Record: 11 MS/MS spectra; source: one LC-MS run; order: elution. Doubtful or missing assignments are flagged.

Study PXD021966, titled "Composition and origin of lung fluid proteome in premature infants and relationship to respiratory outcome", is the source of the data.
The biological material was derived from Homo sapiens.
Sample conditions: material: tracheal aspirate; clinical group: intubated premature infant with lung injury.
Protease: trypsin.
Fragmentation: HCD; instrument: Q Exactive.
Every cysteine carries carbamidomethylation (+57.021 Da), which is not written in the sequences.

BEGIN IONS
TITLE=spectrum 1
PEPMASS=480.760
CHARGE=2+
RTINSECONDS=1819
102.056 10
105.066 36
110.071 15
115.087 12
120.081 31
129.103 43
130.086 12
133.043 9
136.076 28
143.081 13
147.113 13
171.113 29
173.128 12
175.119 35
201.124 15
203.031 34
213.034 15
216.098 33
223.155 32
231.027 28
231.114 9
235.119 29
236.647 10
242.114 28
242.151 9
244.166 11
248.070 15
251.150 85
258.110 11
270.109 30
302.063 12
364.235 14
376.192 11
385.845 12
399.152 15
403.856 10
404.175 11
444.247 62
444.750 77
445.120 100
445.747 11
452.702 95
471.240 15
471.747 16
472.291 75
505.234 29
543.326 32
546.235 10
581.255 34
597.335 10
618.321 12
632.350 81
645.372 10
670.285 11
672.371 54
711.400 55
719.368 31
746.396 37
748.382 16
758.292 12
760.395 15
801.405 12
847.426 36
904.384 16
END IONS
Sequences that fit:
* LGATIENSR	probable
Theoretical neutral mass: 959.5036 Da; Species: Homo sapiens; Measured neutral mass: 959.505 Da; Order not fixed by the main ion series: N7-S8
Labelled peaks:
ion	m/z
y8	847.426
y1	175.119
y6	719.368
b2	171.113
y4	505.234
y5	618.321
y3	376.192
Imm-E	102.056
b3	242.151

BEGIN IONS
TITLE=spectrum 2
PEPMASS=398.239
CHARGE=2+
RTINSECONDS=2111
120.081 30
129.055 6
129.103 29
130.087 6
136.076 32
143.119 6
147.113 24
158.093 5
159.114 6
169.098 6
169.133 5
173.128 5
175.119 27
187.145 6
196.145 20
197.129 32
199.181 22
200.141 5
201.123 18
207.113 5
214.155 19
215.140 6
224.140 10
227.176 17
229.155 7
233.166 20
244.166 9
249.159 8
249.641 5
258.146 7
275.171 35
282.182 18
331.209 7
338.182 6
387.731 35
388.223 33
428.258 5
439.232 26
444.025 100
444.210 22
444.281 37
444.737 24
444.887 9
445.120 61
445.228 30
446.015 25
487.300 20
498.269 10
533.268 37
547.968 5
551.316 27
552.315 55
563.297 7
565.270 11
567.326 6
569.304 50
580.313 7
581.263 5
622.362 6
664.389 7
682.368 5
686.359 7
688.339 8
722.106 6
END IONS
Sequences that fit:
* TLHSLPK	favoured
* LTSHLPK	outside chance
More than one peptide fits the precursor and some of the fragments.
Measured neutral mass: 794.463 Da
Labelled peaks (top candidate):
ion	m/z
b5	552.315
y4	444.281
b2-18	197.129
y1-18	129.103
b4	439.232
y1	147.113
y2	244.166
b2	215.140
y1-17	130.087
a2	187.145

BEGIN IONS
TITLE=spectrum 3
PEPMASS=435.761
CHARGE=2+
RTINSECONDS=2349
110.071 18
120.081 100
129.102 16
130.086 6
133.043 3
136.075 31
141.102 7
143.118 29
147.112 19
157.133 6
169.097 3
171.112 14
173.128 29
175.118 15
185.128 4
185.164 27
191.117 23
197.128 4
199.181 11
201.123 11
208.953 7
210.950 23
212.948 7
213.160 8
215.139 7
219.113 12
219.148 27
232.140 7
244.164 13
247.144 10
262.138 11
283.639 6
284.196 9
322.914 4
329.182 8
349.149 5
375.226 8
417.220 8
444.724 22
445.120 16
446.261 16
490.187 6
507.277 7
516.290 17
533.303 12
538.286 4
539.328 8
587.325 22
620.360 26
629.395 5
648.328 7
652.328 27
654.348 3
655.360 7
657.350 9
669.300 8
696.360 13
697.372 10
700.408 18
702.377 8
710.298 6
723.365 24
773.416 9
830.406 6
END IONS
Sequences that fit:
* GLLAVNQR	favoured
Measured neutral mass: 869.507 Da
Labelled peaks:
ion	m/z
a2	143.118
y5	587.325
y6	700.408
y4	516.290
y1	175.118
b2	171.112
b3	284.196
y3	417.220

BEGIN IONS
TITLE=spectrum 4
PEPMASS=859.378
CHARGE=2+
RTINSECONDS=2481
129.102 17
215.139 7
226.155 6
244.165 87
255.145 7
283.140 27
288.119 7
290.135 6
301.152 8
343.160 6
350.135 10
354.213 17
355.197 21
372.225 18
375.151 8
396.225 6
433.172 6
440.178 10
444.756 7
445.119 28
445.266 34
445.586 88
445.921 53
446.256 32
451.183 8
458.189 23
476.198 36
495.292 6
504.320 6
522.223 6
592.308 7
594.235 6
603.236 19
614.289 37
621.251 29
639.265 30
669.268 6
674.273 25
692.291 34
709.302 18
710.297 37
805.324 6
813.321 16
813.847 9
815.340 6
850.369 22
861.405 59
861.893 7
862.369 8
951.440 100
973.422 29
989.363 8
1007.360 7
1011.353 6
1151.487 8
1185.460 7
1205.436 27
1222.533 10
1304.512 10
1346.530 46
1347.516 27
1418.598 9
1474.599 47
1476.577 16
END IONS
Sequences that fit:
* GGSVLVTCSTSCDQPK with a sodium ion in place of a proton (+21.982 Da); the site is not settled	uncertain
Measured neutral mass: 1716.741 Da
Labelled peaks:
ion	m/z
y2	244.165
b9	861.405
b14	1474.599
b13	1346.530
y10	1205.436
b4-18	283.140
precursor-18^2	850.369
y3-17	355.197
y10^2	603.236
y3	372.225
y12^2	709.302
y1-18	129.102
y3-18	354.213
y11	1304.512
b4	301.152
b5-18	396.225
y10-18^2	594.235
y2-18	226.155
y5	669.268
b6-18	495.292

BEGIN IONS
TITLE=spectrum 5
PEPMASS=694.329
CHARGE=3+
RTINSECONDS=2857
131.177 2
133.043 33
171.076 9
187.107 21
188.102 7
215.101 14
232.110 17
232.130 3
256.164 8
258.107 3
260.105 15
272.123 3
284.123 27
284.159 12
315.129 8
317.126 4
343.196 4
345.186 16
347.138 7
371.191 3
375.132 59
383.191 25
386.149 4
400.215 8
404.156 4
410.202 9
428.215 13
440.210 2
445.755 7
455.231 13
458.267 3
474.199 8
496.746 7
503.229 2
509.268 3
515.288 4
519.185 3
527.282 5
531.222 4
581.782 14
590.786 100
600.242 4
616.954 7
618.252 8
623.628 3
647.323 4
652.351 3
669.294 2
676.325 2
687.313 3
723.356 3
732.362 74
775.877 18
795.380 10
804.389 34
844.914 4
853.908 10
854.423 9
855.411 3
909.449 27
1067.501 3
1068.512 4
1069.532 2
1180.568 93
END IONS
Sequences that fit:
* DVCVGSP[+15.9949]GIP[+15.9949]GTP[+15.9949]GSHGLP[+15.9949]GR	favoured
Measured neutral mass: 2079.965 Da
Labelled peaks:
ion	m/z
y12^2	590.786
y12	1180.568
y15^2	732.362
b3	375.132
y17^2	804.389
Imm-C(cam)	133.043
y9	909.449
a2	187.107
y16^2	775.877
int VC-28	232.110
y3	345.186
int VC	260.105
b2	215.101
y12-18^2	581.782
y9^2	455.231
int P[+15.9949]GI	284.159
y17-18^2	795.380
int P[+15.9949]G	171.076
int GSP[+15.9949]G	315.129
b6	618.252
b4	474.199
a3	347.138
y10-18^2	496.746
int CVGS	404.156
y5	515.288
y18-18^2	844.914
b5	531.222
int CVG	317.126
y13^2	647.323
b6-18	600.242
y6	652.351
int GSP[+15.9949]	258.107
y15-18^2	723.356
y4	458.267
int P[+15.9949]GT	272.123
int SP[+15.9949]GI	371.191
a5	503.229

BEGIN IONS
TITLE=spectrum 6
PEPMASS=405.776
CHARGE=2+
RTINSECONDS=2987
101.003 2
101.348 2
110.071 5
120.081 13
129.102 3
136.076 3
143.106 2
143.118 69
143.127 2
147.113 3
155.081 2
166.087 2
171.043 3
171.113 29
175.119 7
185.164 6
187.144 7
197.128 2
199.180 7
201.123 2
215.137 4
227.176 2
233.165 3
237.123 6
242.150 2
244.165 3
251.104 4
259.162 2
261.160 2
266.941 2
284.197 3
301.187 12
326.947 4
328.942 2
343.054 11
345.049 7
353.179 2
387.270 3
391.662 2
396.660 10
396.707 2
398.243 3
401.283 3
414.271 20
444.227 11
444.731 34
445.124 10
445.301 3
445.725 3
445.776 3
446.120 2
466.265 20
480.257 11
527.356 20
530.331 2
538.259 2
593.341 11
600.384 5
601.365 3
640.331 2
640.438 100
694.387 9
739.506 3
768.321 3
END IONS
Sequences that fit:
* AVLILGPK	secure
Theoretical neutral mass: 809.5375 Da; Species: Homo sapiens; Measured neutral mass: 809.537 Da; Order not fixed by the main ion series: none
Labelled peaks:
ion	m/z
y6	640.438
a2	143.118
b2	171.113
y4	414.271
y5	527.356
y3	301.187
int LI-28	199.180
y2	244.165
b3	284.197
y1	147.113
y1-18	129.102
y7	739.506
int GP	155.081
int LI	227.176

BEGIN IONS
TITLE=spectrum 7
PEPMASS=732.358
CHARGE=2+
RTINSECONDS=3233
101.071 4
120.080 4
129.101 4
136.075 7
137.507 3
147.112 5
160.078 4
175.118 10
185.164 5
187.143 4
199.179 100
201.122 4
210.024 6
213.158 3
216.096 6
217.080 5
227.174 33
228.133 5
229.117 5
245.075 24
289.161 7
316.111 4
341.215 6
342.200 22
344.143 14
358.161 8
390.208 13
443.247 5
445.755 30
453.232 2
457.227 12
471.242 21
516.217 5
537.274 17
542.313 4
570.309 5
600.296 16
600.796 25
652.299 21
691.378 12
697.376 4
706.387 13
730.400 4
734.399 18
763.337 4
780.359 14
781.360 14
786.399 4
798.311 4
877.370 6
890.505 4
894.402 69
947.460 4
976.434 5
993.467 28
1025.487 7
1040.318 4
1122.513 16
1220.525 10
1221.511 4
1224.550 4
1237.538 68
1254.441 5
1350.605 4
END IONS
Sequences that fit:
* LIDEVNQDFTNR	secure
Theoretical neutral mass: 1462.7052 Da; Species: Homo sapiens; Measured neutral mass: 1462.701 Da; Order not fixed by the main ion series: none
Labelled peaks:
ion	m/z
a2	199.179
y7	894.402
y10	1237.538
b2	227.174
y8	993.467
int DE	245.075
b3	342.200
b4	471.242
y5	652.299
y4	537.274
y9	1122.513
int DEV	344.143
y6	780.359
y3	390.208
int IDEV	457.227
y1	175.118
int IDE	358.161
y2	289.161
y7-17	877.370
int TN	216.096
b5	570.309
int DE-28	217.080
y8-17	976.434
a4	443.247
int ID	229.117
int ID-28	201.122
a5	542.313
Imm-Q	101.071
Imm-F	120.080
y6-17	763.337
b4-18	453.232

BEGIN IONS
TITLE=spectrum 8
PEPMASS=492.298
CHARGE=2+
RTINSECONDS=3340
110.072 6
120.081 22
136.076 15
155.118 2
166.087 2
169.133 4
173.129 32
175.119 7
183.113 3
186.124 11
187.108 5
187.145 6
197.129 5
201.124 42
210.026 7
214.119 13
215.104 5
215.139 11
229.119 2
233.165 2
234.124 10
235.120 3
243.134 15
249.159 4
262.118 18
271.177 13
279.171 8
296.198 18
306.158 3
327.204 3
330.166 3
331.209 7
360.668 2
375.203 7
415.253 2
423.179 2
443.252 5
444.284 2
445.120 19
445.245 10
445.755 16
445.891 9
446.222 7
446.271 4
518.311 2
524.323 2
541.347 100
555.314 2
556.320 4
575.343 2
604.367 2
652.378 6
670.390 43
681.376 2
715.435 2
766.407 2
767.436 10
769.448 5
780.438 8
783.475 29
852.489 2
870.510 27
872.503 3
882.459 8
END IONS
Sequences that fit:
* LSIEPIGVR	secure
Theoretical neutral mass: 982.5811 Da; Species: Homo sapiens; Measured neutral mass: 982.581 Da; Order not fixed by the main ion series: P5-I6, G7-V8
Labelled peaks:
ion	m/z
y5	541.347
y6	670.390
b2	201.124
a2	173.129
y7	783.475
y8	870.510
b3-18	296.198
int IE	243.134
y5^2	271.177
int IE-28	215.139
y1	175.119
y3	331.209
y6-18	652.378
b4	443.252
int SIE	330.166
b2-18	183.113
y8-18	852.489
a4	415.253
y5-17	524.323

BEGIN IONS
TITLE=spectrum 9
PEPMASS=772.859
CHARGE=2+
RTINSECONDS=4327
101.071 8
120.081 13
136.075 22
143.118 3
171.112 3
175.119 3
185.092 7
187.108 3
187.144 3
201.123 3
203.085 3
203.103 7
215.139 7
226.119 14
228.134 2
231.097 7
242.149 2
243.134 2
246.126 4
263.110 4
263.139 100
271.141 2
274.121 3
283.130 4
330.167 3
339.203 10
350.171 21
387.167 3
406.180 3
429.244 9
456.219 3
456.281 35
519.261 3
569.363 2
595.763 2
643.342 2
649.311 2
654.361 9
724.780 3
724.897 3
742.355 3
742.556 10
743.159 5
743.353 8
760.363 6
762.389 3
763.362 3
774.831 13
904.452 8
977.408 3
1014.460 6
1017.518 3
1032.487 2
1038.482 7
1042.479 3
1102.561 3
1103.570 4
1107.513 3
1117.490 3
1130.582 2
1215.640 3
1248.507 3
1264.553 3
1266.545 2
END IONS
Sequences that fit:
* CLTQSGINGTYSPF	probable
Theoretical neutral mass: 1543.6977 Da; Species: Homo sapiens; Measured neutral mass: 1543.703 Da; Order not fixed by the main ion series: C1-L2, T3-Q4, S5-I7, N8-Y11, P13-F14
Labelled peaks:
ion	m/z
y2	263.139
Imm-Y	136.075
y3	350.171
Imm-F	120.081
Imm-Q	101.071
int SP	185.092
int LT	215.139
b10-18	1014.460
b7	760.363
a2	246.126
b7-18	742.355
b2	274.121
int GI-28	143.118
int GI	171.112
b12-18	1264.553
int LT-28	187.144
y10	1042.479
int IN	228.134

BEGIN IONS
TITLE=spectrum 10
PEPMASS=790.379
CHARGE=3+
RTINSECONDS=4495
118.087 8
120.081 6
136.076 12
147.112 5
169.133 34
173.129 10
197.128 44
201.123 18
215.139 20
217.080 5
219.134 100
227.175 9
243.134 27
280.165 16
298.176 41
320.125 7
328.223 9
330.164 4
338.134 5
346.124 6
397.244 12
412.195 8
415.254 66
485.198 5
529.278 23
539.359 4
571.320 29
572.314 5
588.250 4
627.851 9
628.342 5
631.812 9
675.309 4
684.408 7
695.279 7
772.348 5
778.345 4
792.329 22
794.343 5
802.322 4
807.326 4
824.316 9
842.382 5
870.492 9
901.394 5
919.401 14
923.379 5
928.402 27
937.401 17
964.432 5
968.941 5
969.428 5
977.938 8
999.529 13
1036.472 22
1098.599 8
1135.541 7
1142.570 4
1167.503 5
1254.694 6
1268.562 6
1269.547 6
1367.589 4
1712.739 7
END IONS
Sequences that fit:
* LESEETMVLEAHDAQGDVPVTV	probable
Theoretical neutral mass: 2368.1104 Da; Species: Homo sapiens; Measured neutral mass: 2368.115 Da; Order not fixed by the main ion series: L1-E2, T6-V8, L9-A14, G16-D17, P19-V20
Labelled peaks:
ion	m/z
y2	219.134
y4	415.254
int VP	197.128
int PVT	298.176
int VP-28	169.133
b2	243.134
b17^2	928.402
a2	215.139
y2-18	201.123
int PVT-18	280.165
b8	919.401
y4-18	397.244
y1	118.087
b18^2	977.938
int ESE	346.124
b18-17^2	969.428
b18-18^2	968.941
b15^2	842.382
b8-18	901.394
int ES	217.080
b5	588.250
b3	330.164
b7-18	802.322
b14^2	778.345

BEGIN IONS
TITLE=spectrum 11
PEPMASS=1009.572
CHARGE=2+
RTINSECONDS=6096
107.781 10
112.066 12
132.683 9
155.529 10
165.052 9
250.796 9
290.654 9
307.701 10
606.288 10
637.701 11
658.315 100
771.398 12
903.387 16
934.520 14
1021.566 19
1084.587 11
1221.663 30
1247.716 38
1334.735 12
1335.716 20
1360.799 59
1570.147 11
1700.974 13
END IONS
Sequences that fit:
* NIITEIIHSILLPNQN[+0.9840]GK	uncertain
* NIITEIIHSILLPN[+0.9840]QNGK	outside chance
* NIITEIIHSILLPNQ[+0.9840]NGK	outside chance
The site of the modification is ambiguous.
Species: Homo sapiens; Measured neutral mass: 2017.129 Da
Labelled peaks (top candidate):
ion	m/z
y6	658.315
b12	1360.799
b11	1247.716
y11	1221.663
b9	1021.566
b8	934.520
y12	1334.735
y7	771.398
y10	1084.587